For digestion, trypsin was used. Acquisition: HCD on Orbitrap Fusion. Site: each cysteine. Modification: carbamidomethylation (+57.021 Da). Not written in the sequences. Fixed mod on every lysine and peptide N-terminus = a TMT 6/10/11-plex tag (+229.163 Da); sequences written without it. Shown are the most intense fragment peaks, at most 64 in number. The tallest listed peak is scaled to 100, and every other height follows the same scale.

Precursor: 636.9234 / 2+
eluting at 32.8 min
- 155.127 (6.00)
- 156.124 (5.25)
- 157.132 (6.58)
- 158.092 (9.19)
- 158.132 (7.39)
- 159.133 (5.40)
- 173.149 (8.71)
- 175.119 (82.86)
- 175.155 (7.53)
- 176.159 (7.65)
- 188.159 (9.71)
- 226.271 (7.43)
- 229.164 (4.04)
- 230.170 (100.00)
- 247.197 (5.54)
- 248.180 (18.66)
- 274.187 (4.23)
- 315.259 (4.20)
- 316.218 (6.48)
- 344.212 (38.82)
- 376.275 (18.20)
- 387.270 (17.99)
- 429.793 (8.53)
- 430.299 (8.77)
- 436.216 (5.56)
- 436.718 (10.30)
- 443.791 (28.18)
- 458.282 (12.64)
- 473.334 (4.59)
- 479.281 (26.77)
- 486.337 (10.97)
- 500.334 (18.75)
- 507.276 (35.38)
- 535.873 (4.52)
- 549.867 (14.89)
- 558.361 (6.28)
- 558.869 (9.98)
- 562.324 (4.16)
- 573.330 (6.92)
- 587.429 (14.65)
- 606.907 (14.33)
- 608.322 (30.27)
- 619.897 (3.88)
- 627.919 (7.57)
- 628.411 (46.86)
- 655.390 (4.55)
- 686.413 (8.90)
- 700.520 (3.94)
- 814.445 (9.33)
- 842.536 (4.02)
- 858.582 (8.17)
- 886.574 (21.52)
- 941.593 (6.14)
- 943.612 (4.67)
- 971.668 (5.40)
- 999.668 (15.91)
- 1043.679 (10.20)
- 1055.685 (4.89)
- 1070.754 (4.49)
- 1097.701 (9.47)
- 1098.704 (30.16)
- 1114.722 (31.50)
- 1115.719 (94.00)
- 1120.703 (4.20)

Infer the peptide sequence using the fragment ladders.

Given a precursor m/z of 636.9234 and a charge of 2+, the neutral mass equals 1271.832 Da.

Here is the y series, read from the C-terminus and starting from water plus a proton (19.018):
y1 175.119: +156.101 = R
y2 274.187: +99.068 = V
y3 387.270: +113.083 = L/I
y ion 573.330: +186.060 = a gap that may be W, or A + D, or E + G (this step gives no order)
y ion 686.413: +113.083 = L/I
The last y ion falls 586.43 short of MH+, which corresponds to K(+229.16) with the terminal +229.16

b fragments, read from the N-terminus, starting with one proton (1.007):
b1 587.429: +586.422 = K(+229.16) with the terminal +229.16
b2 700.520: +113.091 = L/I
b4 886.574: +186.054 = a gap that may be A + D, or E + G (this step gives no order)
b5 999.668: +113.094 = L/I
Delta (MH+ - H2O - last b): 255.16 = a gap that may be R + V (this step gives no order)

Together the steps give KL<gap 186.054>LVR, with each open stretch written as its mass. L is written for L/I.

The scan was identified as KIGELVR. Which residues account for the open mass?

GE weighs 186.064, for the gap of 186.054.
Total: 1271.833 Da calculated, 1271.832 Da from the precursor.

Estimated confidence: probable, 85%
Identified fragments:
y1 175.119
y2 274.187
y3 387.270
y5 573.330
y6 686.413
b1 587.429
b2 700.520
b4 886.574
b4 2+ 443.791
b5 999.668
b5 2+ 500.334
b6 2+ 549.867
y1-NH3 158.092
a4 858.582
a5 971.668
p-H2O 2+ 627.919
p-NH3 2+ 628.411
tag ion 230.170